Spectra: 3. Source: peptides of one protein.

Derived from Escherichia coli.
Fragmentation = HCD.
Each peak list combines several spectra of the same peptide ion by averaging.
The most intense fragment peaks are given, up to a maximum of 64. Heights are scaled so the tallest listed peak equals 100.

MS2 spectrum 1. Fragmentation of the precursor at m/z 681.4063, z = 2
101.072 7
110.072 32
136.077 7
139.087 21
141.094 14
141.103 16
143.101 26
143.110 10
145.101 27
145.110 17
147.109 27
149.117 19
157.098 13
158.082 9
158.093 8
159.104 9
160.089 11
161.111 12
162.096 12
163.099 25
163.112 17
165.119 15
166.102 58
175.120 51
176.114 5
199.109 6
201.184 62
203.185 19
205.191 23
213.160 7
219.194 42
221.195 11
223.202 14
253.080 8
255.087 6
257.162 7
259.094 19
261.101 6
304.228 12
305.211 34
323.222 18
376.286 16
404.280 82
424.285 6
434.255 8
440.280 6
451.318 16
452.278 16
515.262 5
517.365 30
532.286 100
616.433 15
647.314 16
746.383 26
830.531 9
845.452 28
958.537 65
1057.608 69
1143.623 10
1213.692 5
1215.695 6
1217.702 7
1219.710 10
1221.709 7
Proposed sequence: [iTRAQ8plex]-VLVVDGGGSVR [0.99]
Explained peaks:
175.120	y1 +R
532.286	y6
647.314	y7 +D
746.383	y8 +V
845.452	y9 +V
958.537	y10 +L
404.280	b1 +[iTRAQ8plex]-V
517.365	b2 +L
616.433	b3 +V
830.531	b5 +VD
158.093	y1-NH3
257.162	y2-NH3
515.262	y6-NH3
376.286	a1
305.211	tag ion

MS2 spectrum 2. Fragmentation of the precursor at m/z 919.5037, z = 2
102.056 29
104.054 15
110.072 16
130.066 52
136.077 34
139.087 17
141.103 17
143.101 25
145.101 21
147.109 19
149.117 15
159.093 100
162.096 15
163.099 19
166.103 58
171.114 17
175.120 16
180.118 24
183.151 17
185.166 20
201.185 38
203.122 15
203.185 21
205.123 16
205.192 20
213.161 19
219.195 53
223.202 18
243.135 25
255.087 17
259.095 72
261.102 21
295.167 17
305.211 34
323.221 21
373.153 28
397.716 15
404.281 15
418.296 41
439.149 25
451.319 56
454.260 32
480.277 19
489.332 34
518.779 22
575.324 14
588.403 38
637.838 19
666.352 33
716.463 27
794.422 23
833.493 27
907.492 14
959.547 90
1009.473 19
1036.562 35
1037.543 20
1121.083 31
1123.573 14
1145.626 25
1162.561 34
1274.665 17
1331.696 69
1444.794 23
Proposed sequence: [iTRAQ8plex]-LAVQNEWEGLVIY [0.99]
Explained peaks:
295.167	y2 +IY
418.296	b1 +[iTRAQ8plex]-L
489.332	b2 +A
588.403	b3 +V
716.463	b4 +Q
959.547	b6 +NE
1145.626	b7 +W
1274.665	b8 +E
1331.696	b9 +G
1444.794	b10 +L
373.153	int(WEG)
102.056	imm(E)
136.077	imm(Y)
159.093	imm(W)
305.211	tag ion

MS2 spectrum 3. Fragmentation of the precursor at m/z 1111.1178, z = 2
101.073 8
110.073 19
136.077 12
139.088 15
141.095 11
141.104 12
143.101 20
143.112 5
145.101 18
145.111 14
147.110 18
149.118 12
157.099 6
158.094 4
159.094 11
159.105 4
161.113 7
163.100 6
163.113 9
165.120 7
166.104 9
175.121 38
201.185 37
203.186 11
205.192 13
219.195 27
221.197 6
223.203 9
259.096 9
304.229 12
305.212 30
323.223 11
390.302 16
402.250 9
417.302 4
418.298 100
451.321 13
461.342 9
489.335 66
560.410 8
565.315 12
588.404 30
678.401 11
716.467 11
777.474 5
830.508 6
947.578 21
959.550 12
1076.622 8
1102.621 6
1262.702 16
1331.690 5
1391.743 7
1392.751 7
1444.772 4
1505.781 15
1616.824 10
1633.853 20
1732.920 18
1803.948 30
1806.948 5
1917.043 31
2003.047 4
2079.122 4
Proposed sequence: [iTRAQ8plex]-LAVQNEWEGLVIYGAVR [0.99]
Explained peaks:
175.121	y1 +R
402.250	y4 +GAV
565.315	y5 +Y
678.401	y6 +I
777.474	y7 +V
947.578	y9 +GL
1076.622	y10 +E
1262.702	y11 +W
1391.743	y12 +E
1505.781	y13 +N
1633.853	y14 +Q
1732.920	y15 +V
1803.948	y16 +A
418.298	b1 +[iTRAQ8plex]-L
489.335	b2 +A
588.404	b3 +V
716.467	b4 +Q
830.508	b5 +N
959.550	b6 +E
1331.690	b9 +WEG
1444.772	b10 +L
158.094	y1-NH3
1616.824	y14-NH3
390.302	a1
461.342	a2
560.410	a3
1102.621	precursor-NH3(2+)
101.073	imm(Q)
136.077	imm(Y)
159.094	imm(W)
305.212	tag ion
1392.751	y12+i

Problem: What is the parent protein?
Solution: Regulator of ribonuclease activity A (rraA, P0A8R0).

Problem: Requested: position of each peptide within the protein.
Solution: VLVVDGGGSVR (60-70), LAVQNEWEGLVIY (81-93), LAVQNEWEGLVIYGAVR (81-97).

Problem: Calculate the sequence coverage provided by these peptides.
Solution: The peptides cover 28 of the 161 residues, i.e. 17%.